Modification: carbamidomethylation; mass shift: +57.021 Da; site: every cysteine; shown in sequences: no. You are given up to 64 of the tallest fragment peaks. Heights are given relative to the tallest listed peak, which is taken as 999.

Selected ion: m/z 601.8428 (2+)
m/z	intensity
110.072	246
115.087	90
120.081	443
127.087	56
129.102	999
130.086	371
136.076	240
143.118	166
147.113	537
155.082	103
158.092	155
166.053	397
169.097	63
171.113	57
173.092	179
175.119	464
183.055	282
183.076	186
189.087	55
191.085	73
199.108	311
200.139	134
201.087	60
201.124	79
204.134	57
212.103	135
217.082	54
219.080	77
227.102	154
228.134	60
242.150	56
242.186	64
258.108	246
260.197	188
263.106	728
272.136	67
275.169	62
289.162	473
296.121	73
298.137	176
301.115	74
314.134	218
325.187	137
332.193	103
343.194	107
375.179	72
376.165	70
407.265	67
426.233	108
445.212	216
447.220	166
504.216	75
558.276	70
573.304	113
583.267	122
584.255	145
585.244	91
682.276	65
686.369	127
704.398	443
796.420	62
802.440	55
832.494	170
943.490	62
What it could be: {"EAGIKPAEFIK": 0.99}
Modified residues: none; Molecular formula: C56H91N13O16; Precursor error: +0.3 ppm; Cleavages seen: 7 of 10
Identified fragments:
* 147.113 = y(1)
* 260.197 = y(2)
* 407.265 = y(3)
* 704.398 = y(6)
* 832.494 = y(7)
* 201.087 = b(2)
* 258.108 = b(3)
* 796.420 = b(8)
* 943.490 = b(9)
* 129.102 = y(1)-H2O
* 130.086 = y(1)-NH3
* 242.186 = y(2)-H2O
* 183.076 = b(2)-H2O
* 325.187 = b(7)-H2O++
* 173.092 = a(2)
* 242.150 = internal AGI
* 298.137 = internal PAE
* 426.233 = internal KPAE
* 445.212 = internal PAEF
* 120.081 = immonium F

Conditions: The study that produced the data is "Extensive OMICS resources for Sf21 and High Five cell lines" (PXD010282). Species in the dataset: Spodoptera frugiperda and Trichoplusia ni. Conditions of this sample: strain: Sf21; material: cells; extract: tryptic peptides, high pH reversed-phase prefractionated; method: MaxQuant Andromeda peak list, HCD FTMS. Digestion of the proteins employed trypsin. These are deconvoluted peaks, so an ion of higher charge, the precursor included, can appear at its 1+ m/z.